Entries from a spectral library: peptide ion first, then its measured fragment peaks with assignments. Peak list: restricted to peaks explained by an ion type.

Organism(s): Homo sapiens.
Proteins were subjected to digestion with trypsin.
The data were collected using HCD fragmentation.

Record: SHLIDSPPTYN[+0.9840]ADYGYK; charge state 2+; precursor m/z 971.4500
<pre>
110.072 43 = imm(H)
129.102 57 = y1-H2O+
130.086 15 = y1-NH3+
136.076 40 = imm(Y)
147.113 20 = y1+
171.113 4 = PT-CO internal
185.091 3 = SP internal
199.107 4 = PT internal
225.098 100 = b2+
251.150 9 = HL internal
310.175 5 = y2+
320.170 10 = b3-H2O+
338.182 69 = b3+
530.262 13 = y4+
566.290 4 = b5+
574.246 9 = PPTYN[+0.9840] internal
716.323 16 = y6+
831.353 6 = y7+
847.423 12 = b8+
1289.557 4 = y11+
</pre>
Match probability: 99%